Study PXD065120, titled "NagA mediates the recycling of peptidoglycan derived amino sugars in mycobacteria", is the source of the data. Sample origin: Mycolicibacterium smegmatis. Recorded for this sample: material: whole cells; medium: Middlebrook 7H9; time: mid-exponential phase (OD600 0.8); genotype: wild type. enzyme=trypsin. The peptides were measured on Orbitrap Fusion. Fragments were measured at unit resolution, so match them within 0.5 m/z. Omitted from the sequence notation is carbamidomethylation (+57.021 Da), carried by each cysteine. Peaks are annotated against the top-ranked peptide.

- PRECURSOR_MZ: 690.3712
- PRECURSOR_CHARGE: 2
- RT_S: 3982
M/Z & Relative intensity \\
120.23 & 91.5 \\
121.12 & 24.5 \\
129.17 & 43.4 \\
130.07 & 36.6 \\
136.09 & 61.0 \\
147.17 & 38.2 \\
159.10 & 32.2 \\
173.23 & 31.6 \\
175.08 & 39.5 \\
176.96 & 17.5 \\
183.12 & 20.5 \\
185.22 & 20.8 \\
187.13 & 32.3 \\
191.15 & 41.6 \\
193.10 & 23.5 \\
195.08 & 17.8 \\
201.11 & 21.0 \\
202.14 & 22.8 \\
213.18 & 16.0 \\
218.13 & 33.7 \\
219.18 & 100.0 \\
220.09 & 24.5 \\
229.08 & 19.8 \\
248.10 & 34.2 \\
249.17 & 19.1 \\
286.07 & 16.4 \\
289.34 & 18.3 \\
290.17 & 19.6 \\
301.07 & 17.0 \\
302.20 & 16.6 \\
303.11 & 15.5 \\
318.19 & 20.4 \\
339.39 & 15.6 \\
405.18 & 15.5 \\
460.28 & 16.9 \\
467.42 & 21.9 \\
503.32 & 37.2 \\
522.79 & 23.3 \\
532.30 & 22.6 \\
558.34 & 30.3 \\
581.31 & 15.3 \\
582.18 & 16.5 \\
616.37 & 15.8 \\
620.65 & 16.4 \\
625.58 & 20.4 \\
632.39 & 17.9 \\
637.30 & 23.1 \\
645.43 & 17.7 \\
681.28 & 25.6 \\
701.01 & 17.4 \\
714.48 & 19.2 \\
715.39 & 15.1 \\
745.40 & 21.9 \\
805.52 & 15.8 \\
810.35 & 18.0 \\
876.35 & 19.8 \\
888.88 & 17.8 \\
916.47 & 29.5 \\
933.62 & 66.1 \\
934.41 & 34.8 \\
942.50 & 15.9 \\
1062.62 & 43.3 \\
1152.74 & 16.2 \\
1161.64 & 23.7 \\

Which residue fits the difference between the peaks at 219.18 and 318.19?
The step is 99.01; valine (V) has residue mass 99.07 and matches it.

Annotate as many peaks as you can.
* 147.17 = y1 +K
* 503.32 = y4 +SIR
* 632.39 = y5 +E
* 745.40 = y6 +L
* 933.62 = y8 +GM
* 467.42 = y8²⁺
* 1062.62 = y9 +E
* 1161.64 = y10 +V
* 581.31 = y10²⁺
* 219.18 = b2 +FA
* 318.19 = b3 +V
* 129.17 = y1-H2O
* 201.11 = b2-H2O
* 191.15 = a2
* 290.17 = a3
* 681.28 = precursor-H2O²⁺

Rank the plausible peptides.
FAVEGMLESIRK, 0.99

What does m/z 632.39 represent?
Peak at m/z 632.39, assigned y5: the last 5 residues (ESIRK), charge 1+.

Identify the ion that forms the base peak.
m/z 219.18 is due to b2, that is, the first 2 residues (FA), charge 1+.

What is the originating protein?
Short chain dehydrogenase (MSMEG_3426, A0QXU2), residues 152 to 163.

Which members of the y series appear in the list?
y1, y4, y5, y6, y8, y9 and y10.